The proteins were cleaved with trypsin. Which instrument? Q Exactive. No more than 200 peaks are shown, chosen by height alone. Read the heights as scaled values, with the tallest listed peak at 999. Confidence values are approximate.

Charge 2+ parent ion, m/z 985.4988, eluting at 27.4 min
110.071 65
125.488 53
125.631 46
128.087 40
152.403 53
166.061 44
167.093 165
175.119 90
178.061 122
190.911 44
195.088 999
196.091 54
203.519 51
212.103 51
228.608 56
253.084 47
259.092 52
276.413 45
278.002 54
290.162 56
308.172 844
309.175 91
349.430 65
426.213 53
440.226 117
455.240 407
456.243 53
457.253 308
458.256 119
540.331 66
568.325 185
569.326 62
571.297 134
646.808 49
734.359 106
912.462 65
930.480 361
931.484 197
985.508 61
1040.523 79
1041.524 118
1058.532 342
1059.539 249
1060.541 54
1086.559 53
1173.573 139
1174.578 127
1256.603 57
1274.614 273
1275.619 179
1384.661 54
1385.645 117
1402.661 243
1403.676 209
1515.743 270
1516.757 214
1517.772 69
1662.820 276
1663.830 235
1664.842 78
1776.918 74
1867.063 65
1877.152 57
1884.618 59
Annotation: b2 at 195.088, b3 at 308.172, b4 at 455.240, y8 at 930.480, y9 at 1058.532, y4 at 457.253, y14 at 1662.820, y11 at 1274.614, y13 at 1515.743, y9 M+1 at 1059.539, y12 at 1402.661, y14 M+1 at 1663.830, y13 M+1 at 1516.757, y12 M+1 at 1403.676, y8 M+1 at 931.484, b5 at 568.325, y11 M+1 at 1275.619, a2 at 167.093, y10 at 1173.573, y5 at 571.297, y10 M+1 at 1174.578, y4 M+1 at 458.256, y9-NH3 at 1041.524, y4-NH3 at 440.226, y12-NH3 at 1385.645, y6 at 734.359, b3 M+1 at 309.175, y1 at 175.119, b9 at 1040.523, y14 M+2 at 1664.842, y13 M+2 at 1517.772, a5 at 540.331, imm H at 110.071, b8 at 912.462, b5 M+1 at 569.326, y11-H2O at 1256.603, b3-H2O at 290.162, y9 M+2 at 1060.541, b2 M+1 at 196.091, y12-H2O at 1384.661, b4 M+1 at 456.243, int NP at 212.103
Match: GHLFLQTDQPVYNPGQR 0.99
PTMs: none
Precursor mass error: +1.2 ppm
Bond coverage: 12 of 16
Residues the ladder does not order: G1-H2, P10-V11, P14-Q16